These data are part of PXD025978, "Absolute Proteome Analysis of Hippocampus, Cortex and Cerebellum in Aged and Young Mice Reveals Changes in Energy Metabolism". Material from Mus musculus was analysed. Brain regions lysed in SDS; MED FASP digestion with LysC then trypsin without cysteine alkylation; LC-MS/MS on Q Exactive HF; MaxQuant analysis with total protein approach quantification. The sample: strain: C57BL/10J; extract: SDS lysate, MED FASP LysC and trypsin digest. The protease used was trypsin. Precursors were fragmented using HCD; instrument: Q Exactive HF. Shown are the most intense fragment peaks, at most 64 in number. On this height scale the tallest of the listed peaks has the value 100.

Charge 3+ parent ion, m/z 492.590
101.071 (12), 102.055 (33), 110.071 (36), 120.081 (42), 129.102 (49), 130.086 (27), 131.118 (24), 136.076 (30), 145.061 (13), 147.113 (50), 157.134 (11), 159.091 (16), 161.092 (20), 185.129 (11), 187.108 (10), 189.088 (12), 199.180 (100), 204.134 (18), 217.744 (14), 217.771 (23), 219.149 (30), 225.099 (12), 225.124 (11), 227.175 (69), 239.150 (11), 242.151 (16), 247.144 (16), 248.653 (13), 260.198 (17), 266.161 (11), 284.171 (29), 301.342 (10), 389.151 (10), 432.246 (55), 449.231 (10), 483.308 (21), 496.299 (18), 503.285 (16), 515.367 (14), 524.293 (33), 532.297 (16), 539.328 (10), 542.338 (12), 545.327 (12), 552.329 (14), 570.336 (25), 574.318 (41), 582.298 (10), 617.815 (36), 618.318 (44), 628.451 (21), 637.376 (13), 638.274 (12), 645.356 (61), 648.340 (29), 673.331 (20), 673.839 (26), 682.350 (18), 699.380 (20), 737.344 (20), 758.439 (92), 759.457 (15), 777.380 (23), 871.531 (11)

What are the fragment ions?
y_1 at 147.113, y_2 at 260.198, y_5 at 545.327, y_6 at 648.340, y_7 at 777.380, b_4 at 483.308, b_5 at 570.336, b_6 at 699.380, y_1-H2O at 129.102, y_1-NH3 at 130.086, b_2-NH3 at 239.150, b_2-NH3++ at 120.081, b_5-H2O at 552.329, b_6-NH3 at 682.350, a_5 at 542.338, immonium E at 102.055

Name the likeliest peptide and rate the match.
VRLNSEECADVLK [0.99]
Another precursor seems to contribute: ILLAAAPTSK (2+, m/z 492.81): b_2 at 227.175, y_4 at 432.246, y_5 at 503.285, y_6 at 574.318, y_7 at 645.356, y_8 at 758.439, y_9 at 871.531